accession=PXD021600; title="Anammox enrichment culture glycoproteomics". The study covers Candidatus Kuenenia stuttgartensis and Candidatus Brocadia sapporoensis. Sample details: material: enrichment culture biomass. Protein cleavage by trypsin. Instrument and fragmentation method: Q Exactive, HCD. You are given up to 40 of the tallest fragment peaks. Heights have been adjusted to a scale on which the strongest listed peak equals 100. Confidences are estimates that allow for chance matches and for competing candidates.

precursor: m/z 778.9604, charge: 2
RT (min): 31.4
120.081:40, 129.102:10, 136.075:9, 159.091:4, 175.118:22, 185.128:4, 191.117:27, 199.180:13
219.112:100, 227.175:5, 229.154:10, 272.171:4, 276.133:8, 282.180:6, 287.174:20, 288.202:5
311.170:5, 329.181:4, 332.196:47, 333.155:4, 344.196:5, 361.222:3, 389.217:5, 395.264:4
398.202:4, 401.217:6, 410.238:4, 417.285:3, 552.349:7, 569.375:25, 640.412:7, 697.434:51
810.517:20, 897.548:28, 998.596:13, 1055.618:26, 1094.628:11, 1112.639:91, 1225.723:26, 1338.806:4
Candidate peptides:
#1 FALLGGTSIGAPALLR [firm, 99%]
Calculated mass: 1555.9086 Da; Error: -1.5 ppm; Bonds covered: 12 of 15; Organism: Kuenenia stuttgartiensis; Precursor neutral mass: 1555.906 Da; Stretches of unproven order: F1-A2, P12-L14
Assignments: 175.12 -> y1, 288.20 -> y2, 569.38 -> y5, 640.41 -> y6, 697.43 -> y7, 810.52 -> y8, 897.55 -> y9, 998.60 -> y10, 1055.62 -> y11, 1112.64 -> y12, 1225.72 -> y13, 1338.81 -> y14, 219.11 -> b2, 332.20 -> b3, 552.35 -> y5-NH3, 1094.63 -> y12-H2O, 191.12 -> a2, 185.13 -> internal AL, 199.18 -> internal LL-CO, 227.18 -> internal LL, 282.18 -> internal PAL, 329.18 -> internal LGGT, 395.26 -> internal PALL, 120.08 -> Imm-F